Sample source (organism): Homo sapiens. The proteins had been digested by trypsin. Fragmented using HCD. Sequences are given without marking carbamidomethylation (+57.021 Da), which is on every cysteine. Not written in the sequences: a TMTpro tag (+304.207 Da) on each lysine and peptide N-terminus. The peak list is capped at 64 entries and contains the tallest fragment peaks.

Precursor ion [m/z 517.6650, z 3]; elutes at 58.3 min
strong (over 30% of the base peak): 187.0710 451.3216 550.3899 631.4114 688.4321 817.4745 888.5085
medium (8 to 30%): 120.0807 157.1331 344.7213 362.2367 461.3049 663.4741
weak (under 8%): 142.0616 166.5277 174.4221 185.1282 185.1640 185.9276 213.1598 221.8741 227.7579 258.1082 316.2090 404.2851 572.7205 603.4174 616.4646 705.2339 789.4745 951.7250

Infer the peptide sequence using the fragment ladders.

The precursor ion (m/z 517.6650, charge 3+) has a neutral mass of 1549.973 Da.

With water plus a proton (19.018) as the starting point, the y ladder from the C-terminus reads:
y1 451.3216: +432.3038 = K(+304.21)
y2 550.3899: +99.0683 = V
y3 663.4741: +113.0842 = L/I
The last y ion falls 887.51 short of MH+, which corresponds to a gap that this step does not resolve

b ladder (N-terminus first), start = proton (1.007):
b1 362.2367: +361.2294 = G with the terminal +304.21
b2 461.3049: +99.0682 = V
b4 631.4114: +170.1065 = maybe A + V, or G + L/I; order not shown
b5 688.4321: +57.0207 = G
b6 817.4745: +129.0424 = E
b7 888.5085: +71.0340 = A
MH+ less water exceeds the last b ion by 644.46, corresponding to a gap that this step does not resolve

The steps fix GV[gap 170.1065]GEALVK, where a mass stands for residues that they leave open. Each L may be isoleucine.

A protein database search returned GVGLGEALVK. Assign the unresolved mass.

170.1065: GL, 170.106 by calculation
Whole peptide: calculated 1549.969 Da, measured 1549.973.

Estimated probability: 0.99
Fragment annotation: 451.32 y1, 550.39 y2, 663.47 y3, 362.24 b1, 461.30 b2, 631.41 b4, 688.43 b5, 817.47 b6, 888.51 b7, 603.42 a4, 157.13 internal AL-28, 185.13 internal AL, 185.16 internal LV-28, 187.07 internal GE, 213.16 internal LV, 258.11 internal GEA